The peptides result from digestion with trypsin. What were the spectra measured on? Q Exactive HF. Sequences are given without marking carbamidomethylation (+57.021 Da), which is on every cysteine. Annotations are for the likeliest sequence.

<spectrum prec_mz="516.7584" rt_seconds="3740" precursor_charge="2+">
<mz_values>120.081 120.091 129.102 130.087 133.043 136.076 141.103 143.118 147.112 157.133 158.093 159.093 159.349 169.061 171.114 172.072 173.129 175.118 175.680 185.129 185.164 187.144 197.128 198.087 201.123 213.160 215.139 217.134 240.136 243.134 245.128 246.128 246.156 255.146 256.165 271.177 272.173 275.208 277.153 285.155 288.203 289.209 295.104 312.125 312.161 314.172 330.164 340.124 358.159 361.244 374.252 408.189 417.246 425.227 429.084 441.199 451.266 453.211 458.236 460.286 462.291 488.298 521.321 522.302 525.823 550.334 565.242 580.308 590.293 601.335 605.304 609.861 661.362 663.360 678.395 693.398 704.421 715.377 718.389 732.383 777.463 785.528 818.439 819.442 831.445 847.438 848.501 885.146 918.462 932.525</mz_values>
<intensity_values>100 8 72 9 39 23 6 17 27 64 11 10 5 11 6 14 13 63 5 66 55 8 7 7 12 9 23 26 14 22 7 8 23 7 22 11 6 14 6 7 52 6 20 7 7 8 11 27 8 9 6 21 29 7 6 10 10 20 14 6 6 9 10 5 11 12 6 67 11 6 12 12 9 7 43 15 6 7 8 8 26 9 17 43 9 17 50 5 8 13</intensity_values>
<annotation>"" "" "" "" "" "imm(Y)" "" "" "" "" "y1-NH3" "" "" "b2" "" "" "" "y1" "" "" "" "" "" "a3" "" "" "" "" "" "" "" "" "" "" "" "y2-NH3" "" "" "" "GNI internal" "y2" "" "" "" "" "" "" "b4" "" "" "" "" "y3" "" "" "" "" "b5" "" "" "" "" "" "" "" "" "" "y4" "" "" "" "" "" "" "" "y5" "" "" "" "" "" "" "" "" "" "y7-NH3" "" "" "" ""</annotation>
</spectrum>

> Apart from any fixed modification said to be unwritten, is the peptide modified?
Yes. Reportable: cyclisation to pyroglutamate on the N-terminus.

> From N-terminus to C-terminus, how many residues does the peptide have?
Number of residues: 9.

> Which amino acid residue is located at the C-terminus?
The residue is arginine (R).

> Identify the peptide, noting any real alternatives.
[Gln->pyro-Glu]-QGGNIYEIR - very strong

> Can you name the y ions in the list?
y1, y2, y3, y4 and y5.

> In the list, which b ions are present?
b2, b4 and b5.